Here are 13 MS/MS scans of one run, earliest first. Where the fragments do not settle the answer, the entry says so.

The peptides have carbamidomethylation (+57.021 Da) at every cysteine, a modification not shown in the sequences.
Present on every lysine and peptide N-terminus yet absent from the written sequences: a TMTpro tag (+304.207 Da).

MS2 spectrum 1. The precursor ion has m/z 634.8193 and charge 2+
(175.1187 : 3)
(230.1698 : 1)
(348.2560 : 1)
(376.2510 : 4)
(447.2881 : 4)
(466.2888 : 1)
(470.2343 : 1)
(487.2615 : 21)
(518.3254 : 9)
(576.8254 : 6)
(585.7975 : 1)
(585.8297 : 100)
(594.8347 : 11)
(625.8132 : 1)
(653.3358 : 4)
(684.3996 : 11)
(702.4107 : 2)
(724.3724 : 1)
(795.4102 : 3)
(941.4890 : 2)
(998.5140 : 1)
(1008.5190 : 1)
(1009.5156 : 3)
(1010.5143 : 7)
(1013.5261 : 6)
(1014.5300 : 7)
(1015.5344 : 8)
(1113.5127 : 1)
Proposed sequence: AAAPS(ph)PGSAR (prob. 0.99)
Modified residues: phosphorylation on S5
Chemical formula: C44[13C]7H87N14[15N]2O19P
Theoretical neutral mass: 1267.6247 Da
Precursor mass error: -0.5 ppm
Share of listed intensity explained: 74%
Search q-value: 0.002
Protein's organism: Homo sapiens
Neutral mass: 1267.624 Da
Order not shown by the fragments: P4-S5, P6-A9
Fragment assignments: y1 = 175.12 | a1 = 348.26 | b1 = 376.25 | b2 = 447.29 | y5-17 = 470.23 | y5 = 487.26 | b3 = 518.33 | precursor-98(2+) = 585.83 | precursor-18(2+) = 625.81 | y7-98 = 653.34 | b5-98 = 684.40 | y8-98 = 724.37 | y9-98 = 795.41

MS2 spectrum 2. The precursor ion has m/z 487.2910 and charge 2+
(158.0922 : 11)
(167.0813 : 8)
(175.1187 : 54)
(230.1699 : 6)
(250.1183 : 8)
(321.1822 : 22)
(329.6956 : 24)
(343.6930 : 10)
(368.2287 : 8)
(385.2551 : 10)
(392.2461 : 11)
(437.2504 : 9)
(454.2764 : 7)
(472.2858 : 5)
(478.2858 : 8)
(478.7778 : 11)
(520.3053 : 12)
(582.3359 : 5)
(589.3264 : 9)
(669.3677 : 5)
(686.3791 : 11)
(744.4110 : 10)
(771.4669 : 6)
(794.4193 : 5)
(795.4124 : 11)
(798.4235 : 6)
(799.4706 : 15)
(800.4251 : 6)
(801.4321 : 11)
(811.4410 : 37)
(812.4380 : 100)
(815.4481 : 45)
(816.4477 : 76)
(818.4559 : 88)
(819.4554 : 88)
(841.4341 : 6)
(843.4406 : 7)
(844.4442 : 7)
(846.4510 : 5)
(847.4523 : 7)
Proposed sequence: SGGT(-h2o)PIR (prob. 0.85); alternatively something else (prob. 0.15)
Modified residues: dehydration on T4
Chemical formula: C36[13C]7H73N11[15N]2O12
Theoretical neutral mass: 972.5677 Da
Precursor mass error: -0.3 ppm
Share of listed intensity explained: 20%
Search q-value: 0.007
Protein's organism: Homo sapiens
Neutral mass: 972.567 Da
Order not shown by the fragments: G2-T4
Fragment assignments: y1-17 = 158.09 | y1 = 175.12 | y3-17 = 368.23 | y3 = 385.26 | b1 = 392.25 | precursor-18(2+) = 478.29 | precursor-17(2+) = 478.78 | y6 = 582.34 | b4 = 589.33 | b5 = 686.38 | a6 = 771.47 | b6 = 799.47

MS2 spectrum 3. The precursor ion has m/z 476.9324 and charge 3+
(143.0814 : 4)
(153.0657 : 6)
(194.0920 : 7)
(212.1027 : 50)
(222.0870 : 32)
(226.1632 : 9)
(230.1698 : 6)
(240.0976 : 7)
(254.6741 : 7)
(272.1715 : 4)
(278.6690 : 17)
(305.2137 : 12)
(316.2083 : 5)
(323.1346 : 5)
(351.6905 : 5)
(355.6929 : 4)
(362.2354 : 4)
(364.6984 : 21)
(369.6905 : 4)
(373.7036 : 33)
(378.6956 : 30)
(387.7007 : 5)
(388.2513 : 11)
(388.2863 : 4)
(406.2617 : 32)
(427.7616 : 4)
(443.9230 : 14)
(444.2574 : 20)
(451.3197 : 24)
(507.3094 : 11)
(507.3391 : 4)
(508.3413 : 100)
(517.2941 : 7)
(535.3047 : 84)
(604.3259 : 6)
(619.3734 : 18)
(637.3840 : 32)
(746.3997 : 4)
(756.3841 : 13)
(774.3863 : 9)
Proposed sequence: TES(-h2o)STEGK (prob. 0.45); alternatively TESS(-h2o)TEGK (prob. 0.30); alternatively TESST(-h2o)EGK (prob. 0.15)
Protein's organism: Homo sapiens
Neutral mass: 1427.775 Da
Fragment assignments for the leading candidate: y1(2+) = 226.16 | y2(2+) = 254.67 | whole tag = 305.21 | b1 = 406.26 | y1 = 451.32 | a2 = 507.31 | y2 = 508.34 | b2-18 = 517.29 | b2 = 535.30 | b3 = 604.33 | y3-18 = 619.37 | y3 = 637.38

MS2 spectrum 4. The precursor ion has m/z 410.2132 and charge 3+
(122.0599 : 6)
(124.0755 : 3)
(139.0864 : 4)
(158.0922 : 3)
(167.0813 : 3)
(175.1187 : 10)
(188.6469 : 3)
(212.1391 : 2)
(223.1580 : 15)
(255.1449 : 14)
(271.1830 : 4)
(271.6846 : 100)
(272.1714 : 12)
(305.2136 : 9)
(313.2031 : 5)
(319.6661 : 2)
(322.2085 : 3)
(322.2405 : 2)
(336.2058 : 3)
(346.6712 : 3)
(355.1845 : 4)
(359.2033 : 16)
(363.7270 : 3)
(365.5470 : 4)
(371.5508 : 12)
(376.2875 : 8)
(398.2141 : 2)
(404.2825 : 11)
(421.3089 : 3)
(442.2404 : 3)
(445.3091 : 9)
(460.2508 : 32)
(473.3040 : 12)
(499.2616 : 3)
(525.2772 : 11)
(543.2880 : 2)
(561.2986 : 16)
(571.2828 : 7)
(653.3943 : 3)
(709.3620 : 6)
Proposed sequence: VS(ph)PTTSPR (prob. 0.99)
Modified residues: phosphorylation on S2
Chemical formula: C43[13C]7H87N12[15N]2O19P
Theoretical neutral mass: 1227.6185 Da
Precursor mass error: -0.6 ppm
Share of listed intensity explained: 41%
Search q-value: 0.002
Protein's organism: Homo sapiens
Neutral mass: 1227.618 Da
Order not shown by the fragments: none
Fragment assignments: y1-17 = 158.09 | y1 = 175.12 | y2-17 = 255.14 | y2 = 272.17 | whole tag = 305.21 | y3 = 359.20 | a1 = 376.29 | b1 = 404.28 | y4-18 = 442.24 | y4 = 460.25 | b2-98 = 473.30 | a2 = 543.29 | y5 = 561.30 | b2 = 571.28

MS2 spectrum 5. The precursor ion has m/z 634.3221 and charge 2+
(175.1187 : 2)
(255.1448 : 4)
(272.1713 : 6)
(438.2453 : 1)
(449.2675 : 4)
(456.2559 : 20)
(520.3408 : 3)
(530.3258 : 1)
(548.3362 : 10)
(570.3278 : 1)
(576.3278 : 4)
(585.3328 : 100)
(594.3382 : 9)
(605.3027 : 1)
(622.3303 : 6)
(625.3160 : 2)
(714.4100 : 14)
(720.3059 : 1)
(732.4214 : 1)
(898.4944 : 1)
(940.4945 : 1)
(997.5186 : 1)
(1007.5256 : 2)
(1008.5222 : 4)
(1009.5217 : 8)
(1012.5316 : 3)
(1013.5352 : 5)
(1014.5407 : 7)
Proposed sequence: GSVPS(ph)PSPR (prob. 0.75); alternatively GSVPSPS(ph)PR (prob. 0.20)
Protein's organism: Homo sapiens
Neutral mass: 1266.630 Da
Fragment assignments for the leading candidate: y1 = 175.12 | y2-17 = 255.14 | y2 = 272.17 | y4-18 = 438.25 | b2 = 449.27 | y4 = 456.26 | a3 = 520.34 | b3-18 = 530.33 | b3 = 548.34 | precursor-98(2+) = 585.33 | y6-98 = 622.33 | precursor-18(2+) = 625.32 | b5-98 = 714.41 | y6 = 720.31 | b7-98 = 898.49

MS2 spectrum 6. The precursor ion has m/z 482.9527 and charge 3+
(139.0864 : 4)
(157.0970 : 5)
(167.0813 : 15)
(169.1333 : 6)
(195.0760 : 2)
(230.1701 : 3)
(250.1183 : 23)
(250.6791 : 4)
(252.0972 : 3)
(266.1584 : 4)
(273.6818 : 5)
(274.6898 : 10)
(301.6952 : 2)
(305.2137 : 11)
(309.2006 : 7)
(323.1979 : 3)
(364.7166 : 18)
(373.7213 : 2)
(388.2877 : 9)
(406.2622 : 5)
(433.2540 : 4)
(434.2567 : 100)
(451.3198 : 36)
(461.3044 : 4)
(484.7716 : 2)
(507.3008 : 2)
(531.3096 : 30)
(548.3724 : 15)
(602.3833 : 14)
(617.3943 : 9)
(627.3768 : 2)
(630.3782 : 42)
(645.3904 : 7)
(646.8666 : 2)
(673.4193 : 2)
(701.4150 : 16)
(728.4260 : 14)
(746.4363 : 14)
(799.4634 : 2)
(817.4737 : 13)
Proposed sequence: EPVAES(-h2o)PK (prob. 0.90)
Modified residues: dehydration on S6
Chemical formula: C53[13C]14H109N11[15N]4O19
Theoretical neutral mass: 1445.8375 Da
Precursor mass error: -0.9 ppm
Share of listed intensity explained: 81%
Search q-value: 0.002
Protein's organism: Homo sapiens
Neutral mass: 1445.836 Da
Order not shown by the fragments: none
Fragment assignments: int(S(-h2o)P-28) = 139.09 | int(S(-h2o)P) = 167.08 | y2(2+) = 274.69 | whole tag = 305.21 | y3(2+) = 309.20 | y4-18(2+) = 364.72 | y4(2+) = 373.72 | a1 = 406.26 | b1 = 434.26 | y1 = 451.32 | y7(2+) = 507.30 | b2 = 531.31 | y2 = 548.37 | a3 = 602.38 | y3 = 617.39 | b3 = 630.38 | a4 = 673.42 | b4 = 701.42 | y4-18 = 728.43 | y4 = 746.44 | y5-18 = 799.46 | y5 = 817.47

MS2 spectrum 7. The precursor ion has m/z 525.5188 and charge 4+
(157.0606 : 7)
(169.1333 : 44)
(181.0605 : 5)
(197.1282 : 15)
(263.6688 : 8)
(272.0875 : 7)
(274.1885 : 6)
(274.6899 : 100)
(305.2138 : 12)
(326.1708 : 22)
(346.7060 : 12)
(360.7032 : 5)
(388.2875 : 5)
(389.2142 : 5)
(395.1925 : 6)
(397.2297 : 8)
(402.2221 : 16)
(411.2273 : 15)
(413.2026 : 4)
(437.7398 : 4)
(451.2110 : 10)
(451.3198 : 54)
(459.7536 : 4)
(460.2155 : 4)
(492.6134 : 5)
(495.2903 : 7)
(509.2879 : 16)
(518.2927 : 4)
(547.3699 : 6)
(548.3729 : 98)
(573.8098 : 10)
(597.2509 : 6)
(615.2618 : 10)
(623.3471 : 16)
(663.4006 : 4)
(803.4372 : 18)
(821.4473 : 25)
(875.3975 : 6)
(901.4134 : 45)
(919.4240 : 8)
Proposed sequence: unidentified
Neutral mass: 2098.046 Da

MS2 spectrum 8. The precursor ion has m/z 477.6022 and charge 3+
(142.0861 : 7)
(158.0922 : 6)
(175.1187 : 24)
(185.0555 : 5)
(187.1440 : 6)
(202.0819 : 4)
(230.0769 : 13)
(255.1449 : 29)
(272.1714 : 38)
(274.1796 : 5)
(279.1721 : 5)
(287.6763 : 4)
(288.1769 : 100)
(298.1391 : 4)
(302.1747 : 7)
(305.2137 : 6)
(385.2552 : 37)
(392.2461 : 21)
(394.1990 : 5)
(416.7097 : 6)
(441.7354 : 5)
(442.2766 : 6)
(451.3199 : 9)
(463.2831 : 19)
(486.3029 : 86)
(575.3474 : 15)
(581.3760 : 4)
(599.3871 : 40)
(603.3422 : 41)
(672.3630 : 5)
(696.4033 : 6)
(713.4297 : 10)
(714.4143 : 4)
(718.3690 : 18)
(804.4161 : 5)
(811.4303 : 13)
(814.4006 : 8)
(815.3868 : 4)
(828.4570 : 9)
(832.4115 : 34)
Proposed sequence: SAS(-h2o)ADNLTLPR (prob. 0.90)
Modified residues: dehydration on S3
Chemical formula: C55[13C]7H104N16[15N]2O20
Theoretical neutral mass: 1429.7850 Da
Precursor mass error: -0.1 ppm
Share of listed intensity explained: 74%
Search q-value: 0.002
Protein's organism: Homo sapiens
Neutral mass: 1429.785 Da
Order not shown by the fragments: S3-A4
Fragment assignments: y1-17 = 158.09 | y1 = 175.12 | int(DN-28) = 202.08 | int(DN) = 230.08 | y2-17 = 255.14 | y2 = 272.17 | whole tag = 305.21 | y3 = 385.26 | b1 = 392.25 | y8-17(2+) = 441.74 | b2 = 463.28 | y4 = 486.30 | a4 = 575.35 | y5-18 = 581.38 | y5 = 599.39 | b4 = 603.34 | y6-17 = 696.40 | y6 = 713.43 | b5 = 718.37 | a6 = 804.42 | y7-17 = 811.43 | b6-18 = 814.40 | b6-17 = 815.39 | y7 = 828.46 | b6 = 832.41

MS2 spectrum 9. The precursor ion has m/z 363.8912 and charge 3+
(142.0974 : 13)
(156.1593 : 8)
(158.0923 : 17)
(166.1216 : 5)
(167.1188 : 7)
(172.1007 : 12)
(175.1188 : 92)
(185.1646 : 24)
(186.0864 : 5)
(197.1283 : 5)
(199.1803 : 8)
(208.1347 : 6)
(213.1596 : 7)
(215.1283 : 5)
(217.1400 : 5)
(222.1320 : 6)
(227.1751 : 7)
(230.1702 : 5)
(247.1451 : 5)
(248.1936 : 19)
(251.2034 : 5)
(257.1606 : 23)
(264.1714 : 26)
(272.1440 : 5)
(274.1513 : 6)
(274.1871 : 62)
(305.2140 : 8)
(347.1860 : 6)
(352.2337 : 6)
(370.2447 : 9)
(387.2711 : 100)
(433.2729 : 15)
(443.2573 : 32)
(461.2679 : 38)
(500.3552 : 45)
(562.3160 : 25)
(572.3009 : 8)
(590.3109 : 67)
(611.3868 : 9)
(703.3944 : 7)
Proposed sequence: S(-h2o)SELLVR (prob. 0.45); alternatively SS(-h2o)ELLVR (prob. 0.45)
Protein's organism: Homo sapiens
Neutral mass: 1088.652 Da
Fragment assignments for the leading candidate: y1-17 = 158.09 | y1 = 175.12 | int(LV-28) = 185.16 | int(LL-28) = 199.18 | int(LV) = 213.16 | int(LL) = 227.18 | y2-17 = 257.16 | y2 = 274.19 | whole tag = 305.21 | y3-17 = 370.24 | y3 = 387.27 | a2 = 433.27 | b2-18 = 443.26 | b2 = 461.27 | y4 = 500.36 | a3 = 562.32 | b3-18 = 572.30 | b3 = 590.31 | y5-18 = 611.39 | b4 = 703.39

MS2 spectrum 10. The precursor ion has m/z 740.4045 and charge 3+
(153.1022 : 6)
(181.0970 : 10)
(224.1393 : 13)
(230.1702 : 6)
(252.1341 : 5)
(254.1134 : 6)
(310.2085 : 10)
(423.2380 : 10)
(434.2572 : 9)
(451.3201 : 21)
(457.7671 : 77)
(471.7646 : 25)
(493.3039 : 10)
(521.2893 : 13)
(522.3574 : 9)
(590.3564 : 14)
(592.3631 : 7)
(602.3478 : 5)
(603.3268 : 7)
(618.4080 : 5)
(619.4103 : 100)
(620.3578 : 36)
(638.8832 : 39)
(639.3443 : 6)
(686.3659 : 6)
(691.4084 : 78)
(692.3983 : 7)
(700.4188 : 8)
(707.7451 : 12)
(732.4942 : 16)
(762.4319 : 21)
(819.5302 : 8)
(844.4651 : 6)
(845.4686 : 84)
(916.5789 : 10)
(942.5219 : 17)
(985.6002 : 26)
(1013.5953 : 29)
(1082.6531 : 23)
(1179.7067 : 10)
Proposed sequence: STLT(ph)PTQ(deam)RESIPAK picked at isotope +1 (prob. 0.65); alternatively something else (prob. 0.35)
Neutral mass: 2218.192 Da (M+1 peak)
Fragment assignments: y3(2+) = 310.21 | y1 = 451.32 | y2 = 522.36 | y3 = 619.41 | y4 = 732.49 | y5 = 819.53

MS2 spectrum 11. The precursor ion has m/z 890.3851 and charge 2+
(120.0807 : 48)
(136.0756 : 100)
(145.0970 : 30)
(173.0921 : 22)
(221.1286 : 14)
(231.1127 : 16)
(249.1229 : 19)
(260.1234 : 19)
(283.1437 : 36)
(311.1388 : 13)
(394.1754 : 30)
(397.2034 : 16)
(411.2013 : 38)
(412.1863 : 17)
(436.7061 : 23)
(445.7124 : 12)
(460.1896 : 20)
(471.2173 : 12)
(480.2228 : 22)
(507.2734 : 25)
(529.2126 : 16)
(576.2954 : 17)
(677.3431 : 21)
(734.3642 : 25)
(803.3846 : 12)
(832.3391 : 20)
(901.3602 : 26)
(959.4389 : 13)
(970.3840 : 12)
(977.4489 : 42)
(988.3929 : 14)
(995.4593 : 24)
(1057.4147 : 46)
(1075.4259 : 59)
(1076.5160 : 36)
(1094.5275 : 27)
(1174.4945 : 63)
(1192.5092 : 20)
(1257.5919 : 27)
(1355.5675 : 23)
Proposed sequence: SDS(ph)TGSSSVYFTAS (prob. 0.90); alternatively SDST(ph)GSSSVYFTAS (prob. 0.05)
Modified residues: phosphorylation on S3
Chemical formula: C66[13C]7H112N15[15N]2O32P
Theoretical neutral mass: 1778.7572 Da
Precursor mass error: -0.9 ppm
Share of listed intensity explained: 70%
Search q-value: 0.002
Protein's organism: Homo sapiens
Neutral mass: 1778.756 Da
Order not shown by the fragments: S1-D2, S3-G5, S6-V9, F11-S14
Fragment assignments for the leading candidate: imm. F = 120.08 | imm. Y = 136.08 | int(TA-28) = 145.10 | int(TA) = 173.09 | int(FT-28) = 221.13 | int(FT-18) = 231.11 | int(FT) = 249.12 | y3-18 = 260.12 | int(YF-28) = 283.14 | int(YF) = 311.14 | int(YFT-18) = 394.18 | int(YFT) = 412.19 | b2 = 507.27 | b3-98 = 576.30 | b4-98 = 677.34 | b5-98 = 734.36 | b5 = 832.34 | b6-18 = 901.36 | b7-18 = 988.39 | b8-98 = 995.46 | b8-18 = 1075.43 | b9-98 = 1094.53 | b9-18 = 1174.49 | b9 = 1192.51 | b10-98 = 1257.59 | b10 = 1355.57

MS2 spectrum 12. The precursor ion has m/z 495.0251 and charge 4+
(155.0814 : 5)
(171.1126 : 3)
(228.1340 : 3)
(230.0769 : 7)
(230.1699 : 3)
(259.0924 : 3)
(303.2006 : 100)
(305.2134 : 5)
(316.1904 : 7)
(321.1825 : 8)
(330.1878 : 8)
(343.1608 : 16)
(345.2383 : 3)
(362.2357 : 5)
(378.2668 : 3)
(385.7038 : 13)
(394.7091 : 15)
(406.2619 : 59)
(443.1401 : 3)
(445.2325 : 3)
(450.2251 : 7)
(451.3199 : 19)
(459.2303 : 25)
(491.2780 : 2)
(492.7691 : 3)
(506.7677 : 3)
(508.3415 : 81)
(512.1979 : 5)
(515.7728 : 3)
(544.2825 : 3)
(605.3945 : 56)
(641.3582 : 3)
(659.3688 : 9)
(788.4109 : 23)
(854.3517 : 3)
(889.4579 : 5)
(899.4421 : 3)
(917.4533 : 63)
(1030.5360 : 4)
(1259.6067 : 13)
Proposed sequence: TPS(-h2o)SEELGGDIPGK (prob. 0.45); alternatively TPSS(-h2o)EELGGDIPGK (prob. 0.45)
Protein's organism: Homo sapiens
Neutral mass: 1976.071 Da
Fragment assignments for the leading candidate: int(PG) = 155.08 | int(LG) = 171.11 | int(LGG) = 228.13 | int(GGD) = 230.08 | int(EE) = 259.09 | y3(2+) = 303.20 | whole tag = 305.21 | int(LGGD) = 343.16 | a1 = 378.27 | b1 = 406.26 | y1 = 451.32 | y2 = 508.34 | int(PS(-h2o)SEE) = 512.20 | y3 = 605.39 | b4-18 = 641.36 | b4 = 659.37 | b5 = 788.41 | a6 = 889.46 | b6-18 = 899.44 | b6 = 917.45 | b7 = 1030.54 | b10 = 1259.61

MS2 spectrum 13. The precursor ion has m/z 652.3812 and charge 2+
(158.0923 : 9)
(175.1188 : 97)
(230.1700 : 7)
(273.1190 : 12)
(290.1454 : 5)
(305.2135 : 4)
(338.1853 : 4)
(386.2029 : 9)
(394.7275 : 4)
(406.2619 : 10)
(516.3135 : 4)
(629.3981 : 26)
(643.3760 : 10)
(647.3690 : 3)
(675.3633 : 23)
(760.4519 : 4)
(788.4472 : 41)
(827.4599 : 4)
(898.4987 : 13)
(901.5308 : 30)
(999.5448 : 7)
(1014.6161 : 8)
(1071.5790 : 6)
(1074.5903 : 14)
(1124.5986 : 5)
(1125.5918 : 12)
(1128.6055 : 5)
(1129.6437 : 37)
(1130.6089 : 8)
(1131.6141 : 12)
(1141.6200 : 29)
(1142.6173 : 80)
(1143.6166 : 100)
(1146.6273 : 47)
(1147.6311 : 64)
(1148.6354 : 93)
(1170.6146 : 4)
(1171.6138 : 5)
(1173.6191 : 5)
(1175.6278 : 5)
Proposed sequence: TAS(-h2o)ELLLDR (prob. 0.85); alternatively TASE(-h2o)LLLDR (prob. 0.05)
Modified residues: dehydration on S3
Chemical formula: C51[13C]7H99N13[15N]2O18
Theoretical neutral mass: 1302.7468 Da
Precursor mass error: +0.8 ppm
Share of listed intensity explained: 40%
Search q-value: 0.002
Protein's organism: Homo sapiens
Neutral mass: 1302.748 Da
Order not shown by the fragments: S3-E4
Fragment assignments for the leading candidate: y1-17 = 158.09 | y1 = 175.12 | y2-17 = 273.12 | y2 = 290.15 | whole tag = 305.21 | y3-17 = 386.20 | b1 = 406.26 | y4 = 516.31 | y5 = 629.40 | precursor-18(2+) = 643.38 | a4 = 647.37 | b4 = 675.36 | a5 = 760.45 | b5 = 788.45 | y7 = 827.46 | y8 = 898.50 | b6 = 901.53 | b7 = 1014.62 | b8 = 1129.64

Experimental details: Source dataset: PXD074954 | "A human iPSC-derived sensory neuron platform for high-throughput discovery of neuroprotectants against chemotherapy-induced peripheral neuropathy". This one is from Homo sapiens. Conditions of this sample: run type: fraction series; extract: Fe-NTA phosphopeptide enrichment; fraction: 21. The proteins had been digested by trypsin. Precursors were fragmented using HCD; instrument: Orbitrap Ascend.